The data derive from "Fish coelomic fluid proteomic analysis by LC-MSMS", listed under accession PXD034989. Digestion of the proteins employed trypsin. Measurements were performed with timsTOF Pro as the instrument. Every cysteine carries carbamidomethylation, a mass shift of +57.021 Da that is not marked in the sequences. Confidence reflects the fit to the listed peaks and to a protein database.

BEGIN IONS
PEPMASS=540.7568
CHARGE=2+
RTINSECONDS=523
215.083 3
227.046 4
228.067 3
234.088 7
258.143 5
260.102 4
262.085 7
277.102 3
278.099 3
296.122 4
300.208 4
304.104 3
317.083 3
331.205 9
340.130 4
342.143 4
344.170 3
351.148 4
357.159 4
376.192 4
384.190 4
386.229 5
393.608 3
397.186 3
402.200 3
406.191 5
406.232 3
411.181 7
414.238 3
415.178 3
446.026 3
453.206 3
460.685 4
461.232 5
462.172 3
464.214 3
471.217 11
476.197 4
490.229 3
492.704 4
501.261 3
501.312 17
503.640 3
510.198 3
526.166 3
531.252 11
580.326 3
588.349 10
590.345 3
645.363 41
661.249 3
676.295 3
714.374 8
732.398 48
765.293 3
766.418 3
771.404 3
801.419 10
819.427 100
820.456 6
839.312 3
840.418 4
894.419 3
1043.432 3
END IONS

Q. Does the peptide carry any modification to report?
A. No, none to report.

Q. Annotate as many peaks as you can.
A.
  234.088 a2
  258.143 int SGL
  262.085 b2
  331.205 y3
  490.229 y10(2+)
  501.312 y5
  588.349 y6
  645.363 y7
  714.374 y8-H2O
  732.398 y8
  801.419 y9-H2O
  819.427 y9

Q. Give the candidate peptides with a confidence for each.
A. TCSSGSGLVGR
Assignment confidence: confident, 99%